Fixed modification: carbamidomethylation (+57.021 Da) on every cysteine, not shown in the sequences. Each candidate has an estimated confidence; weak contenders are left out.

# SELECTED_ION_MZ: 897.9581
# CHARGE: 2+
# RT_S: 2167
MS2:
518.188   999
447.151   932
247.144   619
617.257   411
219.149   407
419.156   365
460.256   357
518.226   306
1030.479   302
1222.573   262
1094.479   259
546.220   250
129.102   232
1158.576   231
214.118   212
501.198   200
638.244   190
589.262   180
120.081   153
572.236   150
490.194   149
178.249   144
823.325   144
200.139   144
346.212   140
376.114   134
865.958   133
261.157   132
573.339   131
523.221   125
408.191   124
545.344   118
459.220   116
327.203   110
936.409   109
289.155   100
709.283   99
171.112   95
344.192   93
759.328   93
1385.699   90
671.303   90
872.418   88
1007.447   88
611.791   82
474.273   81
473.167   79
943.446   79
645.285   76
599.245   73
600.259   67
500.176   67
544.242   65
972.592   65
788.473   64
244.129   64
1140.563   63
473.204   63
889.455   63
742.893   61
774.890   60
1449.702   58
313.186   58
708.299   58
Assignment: FVVNIKSALNAN[Deamidated]DM[Oxidation]NK
Estimated probability: 95%
PTMs: deamidation on N12 and oxidation on M14
Calculated mass: 1793.8982 Da
Explained intensity: 50%
Interpreted peaks:
- b2, 247.144
- a2, 219.149
- b4, 460.256
- y10-CH4SO, 1030.479
- y11, 1222.573
- y10, 1094.479
- y1-H2O, 129.102
- y11-CH4SO, 1158.576
- y5, 638.244
- Imm-F, 120.081
- y7, 823.325
- b3, 346.212
- precursor-CH4SO 2+, 865.958
- y2, 261.157
- b5, 573.339
- y4, 523.221
- y3, 408.191
- a5, 545.344
- y4-CH4SO, 459.220
- int(VNI), 327.203
- y8, 936.409
- y6, 709.283
- y3-CH4SO, 344.192
- y7-CH4SO, 759.328
- y13-CH4SO, 1385.699
- y9, 1007.447
- y11 2+, 611.791
- y9-CH4SO, 943.446
- y6-CH4SO, 645.285
- b9, 972.592
- b7, 788.473
- y2-NH3, 244.129
- y14-CH4SO 2+, 742.893
- y14 2+, 774.890
- y13, 1449.702
- int(VVN), 313.186

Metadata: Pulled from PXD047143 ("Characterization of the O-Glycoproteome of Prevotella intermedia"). Organism: Prevotella intermedia ATCC 25611 = DSM 20706. Sample details: strain: ATCC 25611. The proteins were cleaved with trypsin. Acquisition was done on Orbitrap Fusion Lumos.